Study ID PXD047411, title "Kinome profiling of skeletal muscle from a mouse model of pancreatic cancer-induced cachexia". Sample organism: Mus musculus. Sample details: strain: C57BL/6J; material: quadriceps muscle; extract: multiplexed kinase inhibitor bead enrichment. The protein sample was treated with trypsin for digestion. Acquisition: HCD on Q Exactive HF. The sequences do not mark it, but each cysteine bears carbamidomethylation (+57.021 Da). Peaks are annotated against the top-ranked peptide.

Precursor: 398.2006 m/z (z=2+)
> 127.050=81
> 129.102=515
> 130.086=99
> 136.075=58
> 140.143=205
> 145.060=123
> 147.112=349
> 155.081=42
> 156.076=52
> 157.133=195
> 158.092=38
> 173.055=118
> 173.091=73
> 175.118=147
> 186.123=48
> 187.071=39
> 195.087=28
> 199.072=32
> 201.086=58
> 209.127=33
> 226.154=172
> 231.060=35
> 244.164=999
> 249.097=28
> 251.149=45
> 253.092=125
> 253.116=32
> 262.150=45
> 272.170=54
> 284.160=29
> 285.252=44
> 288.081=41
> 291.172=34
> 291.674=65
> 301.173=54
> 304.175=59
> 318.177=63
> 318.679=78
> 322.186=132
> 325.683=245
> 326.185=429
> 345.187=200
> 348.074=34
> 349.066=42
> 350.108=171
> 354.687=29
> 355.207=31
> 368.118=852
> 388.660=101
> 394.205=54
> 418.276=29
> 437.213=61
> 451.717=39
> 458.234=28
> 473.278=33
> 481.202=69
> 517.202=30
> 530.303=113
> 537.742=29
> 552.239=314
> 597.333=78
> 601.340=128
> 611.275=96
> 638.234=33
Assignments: y1 = 147.112, y2 = 244.164, y5 = 611.275, b3 = 322.186, b4 = 437.213, b5 = 552.239, y1-H2O = 129.102, y1-NH3 = 130.086, y2-H2O = 226.154, b3-H2O = 304.175, a2 = 157.133, internal HDD = 368.118, internal IHDD = 481.202
Ranking:
1. AIHDDPK (0.99)
Share of listed intensity explained: 51%
Bonds covered: 5 of 6
Source protein: Nebulin (Neb, A0A571BF58)